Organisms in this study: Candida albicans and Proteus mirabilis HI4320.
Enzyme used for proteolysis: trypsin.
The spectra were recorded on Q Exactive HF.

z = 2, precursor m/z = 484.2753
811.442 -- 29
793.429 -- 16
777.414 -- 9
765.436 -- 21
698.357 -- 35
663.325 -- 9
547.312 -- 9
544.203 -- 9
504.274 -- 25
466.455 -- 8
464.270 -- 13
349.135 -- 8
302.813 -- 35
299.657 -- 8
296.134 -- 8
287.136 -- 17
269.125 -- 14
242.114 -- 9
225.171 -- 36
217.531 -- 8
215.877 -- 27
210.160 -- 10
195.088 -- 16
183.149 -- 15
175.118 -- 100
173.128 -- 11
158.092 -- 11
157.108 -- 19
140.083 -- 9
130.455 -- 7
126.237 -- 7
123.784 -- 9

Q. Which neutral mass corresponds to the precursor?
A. 966.536 Da, the result of (m/z minus 1.00728) times 2.

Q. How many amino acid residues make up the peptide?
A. The peptide is 8 residues long.

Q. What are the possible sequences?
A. RIGHTVER 99%

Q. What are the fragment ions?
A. 157.11 [y1-H2O] | 158.09 [y1-NH3] | 175.12 [y1] | 195.09 [internal GH] | 287.14 [y2-NH3] | 296.13 [internal GHT] | 464.27 [b4] | 504.27 [y4] | 547.31 [b5-H2O] | 698.36 [y6] | 765.44 [a7] | 793.43 [b7] | 811.44 [y7]

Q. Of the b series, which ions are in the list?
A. b4 and b7.

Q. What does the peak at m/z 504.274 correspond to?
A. The m/z 504.274 peak is y4, meaning the last 4 residues (TVER), charge 1+.

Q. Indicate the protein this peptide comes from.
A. Large ribosomal subunit protein uL30 (rpmD, B4F1K2, Proteus mirabilis), residues 31 to 38.

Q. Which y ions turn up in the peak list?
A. y1, y4, y6 and y7.